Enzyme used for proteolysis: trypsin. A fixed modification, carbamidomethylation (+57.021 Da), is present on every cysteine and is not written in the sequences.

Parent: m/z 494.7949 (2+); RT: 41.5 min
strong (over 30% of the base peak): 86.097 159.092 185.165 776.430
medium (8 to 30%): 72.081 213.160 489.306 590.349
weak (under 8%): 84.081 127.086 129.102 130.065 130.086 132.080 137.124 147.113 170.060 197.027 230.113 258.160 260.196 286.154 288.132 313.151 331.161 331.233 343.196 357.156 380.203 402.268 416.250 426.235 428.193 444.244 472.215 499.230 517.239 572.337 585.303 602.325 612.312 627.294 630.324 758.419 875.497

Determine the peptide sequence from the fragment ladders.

Precursor record: m/z 494.7949 | charge 2+ | neutral mass 987.575 Da.

y ions in order from the C-terminus, measured from water plus a proton (19.018):
y1 147.113: +128.095 = K
y2 260.196: +113.083 = L/I
y3 331.233: +71.037 = A
y4 402.268: +71.035 = A
y5 489.306: +87.038 = S
y6 590.349: +101.043 = T
y7 776.430: +186.081 = W
y8 875.497: +99.067 = V
Interval from the last y ion to the full peptide (MH+): 113.09 = L/I

Matched to IVWTSAAIK, 987.575 Da calc. The ladders do not distinguish L from I.

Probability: 99%
Identified fragments:
72.081	imm. V
84.081	imm. K-NH3
86.097	imm. L/I
129.102	y1-H2O+
130.086	y1-NH3+
147.113	y1+
159.092	imm. W
185.165	a2+
213.160	b2+
230.113	int SAA
258.160	int VW-CO
260.196	y2+
286.154	int VW
288.132	int WT
331.161	int TSAA
331.233	y3+
343.196	int SAAI
380.203	y7-NH3++
402.268	y4+
489.306	y5+
572.337	y6-H2O+
590.349	y6+
758.419	y7-H2O+
776.430	y7+
875.497	y8+